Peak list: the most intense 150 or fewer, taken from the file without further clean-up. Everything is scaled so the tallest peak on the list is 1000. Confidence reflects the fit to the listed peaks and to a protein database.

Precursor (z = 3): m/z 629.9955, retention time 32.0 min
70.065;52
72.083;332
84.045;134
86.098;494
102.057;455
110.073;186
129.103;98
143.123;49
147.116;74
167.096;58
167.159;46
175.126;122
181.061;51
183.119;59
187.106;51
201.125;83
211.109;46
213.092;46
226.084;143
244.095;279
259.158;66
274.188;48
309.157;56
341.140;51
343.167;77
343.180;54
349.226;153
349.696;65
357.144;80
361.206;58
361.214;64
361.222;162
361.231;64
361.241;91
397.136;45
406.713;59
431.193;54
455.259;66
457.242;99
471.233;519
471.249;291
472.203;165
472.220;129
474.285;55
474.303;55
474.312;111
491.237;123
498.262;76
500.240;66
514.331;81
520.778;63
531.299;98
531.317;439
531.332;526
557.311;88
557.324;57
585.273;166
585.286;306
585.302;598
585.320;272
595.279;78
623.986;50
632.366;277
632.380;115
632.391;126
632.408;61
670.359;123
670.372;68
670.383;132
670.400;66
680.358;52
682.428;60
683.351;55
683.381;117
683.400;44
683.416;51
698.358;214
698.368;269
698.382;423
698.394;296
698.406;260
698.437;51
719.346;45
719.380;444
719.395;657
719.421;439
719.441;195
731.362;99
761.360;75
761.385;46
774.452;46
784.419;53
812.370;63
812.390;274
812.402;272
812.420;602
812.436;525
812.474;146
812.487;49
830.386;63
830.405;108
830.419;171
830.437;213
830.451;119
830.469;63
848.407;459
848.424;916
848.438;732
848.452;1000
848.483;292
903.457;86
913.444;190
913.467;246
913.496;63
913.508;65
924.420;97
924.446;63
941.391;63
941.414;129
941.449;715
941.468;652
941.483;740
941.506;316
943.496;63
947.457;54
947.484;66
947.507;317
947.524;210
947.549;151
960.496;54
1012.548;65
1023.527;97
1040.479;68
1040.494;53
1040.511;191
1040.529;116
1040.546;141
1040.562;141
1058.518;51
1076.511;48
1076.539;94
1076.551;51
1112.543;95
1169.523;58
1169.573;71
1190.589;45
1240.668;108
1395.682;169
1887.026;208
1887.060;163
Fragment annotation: 72.083 [immonium V] | 84.045 [immonium E-H2O] | 86.098 [immonium L/I] | 274.188 [y2] | 343.167 [b3] | 349.696 [b6^2] | 361.222 [y3] | 406.713 [b7^2] | 471.233 [b8^2] | 472.203 [internal-NEVE] | 472.220 [b4] | 474.312 [y4] | 520.778 [b9^2] | 531.332 [y5] | 585.286 [b10^2] | 585.302 [b5] | 623.986 [p-H2O^3] | 632.366 [y6] | 670.383 [a6] | 680.358 [b6-H2O] | 698.382 [b6] | 719.395 [y7] | 812.420 [b7] | 830.437 [y8-H2O] | 848.438 [b16-H2O^2] | 848.452 [y8] | 913.467 [a8] | 924.446 [b8-NH3] | 941.468 [b8] | 947.524 [y9] | 1023.527 [b9-NH3] | 1040.529 [b9] | 1076.539 [y10] | 1169.573 [b10] | 1190.589 [y11]
Best match: RGEELLNEVESTGLSVR (99%)
Modified residues: none | Elemental formula: C78H134N24O30 | Theoretical neutral mass: 1886.9698 Da | Precursor error: -2.7 ppm | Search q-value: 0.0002 | Taxon: Streptomyces globisporus | Precursor neutral mass: 1886.965 Da | Residues the ladder does not order: R1-E3, V16-R17

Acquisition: Origin (species): Streptomyces globisporus. The sample: material: mycelium; setting: rhizosphere isolate of wild medicinal plants; medium: ISP-4 broth; time: 3 days growth; extract: intracellular proteins, tryptic digest. The peptides come from proteins digested with trypsin. The instrument in this experiment was TripleTOF 5600.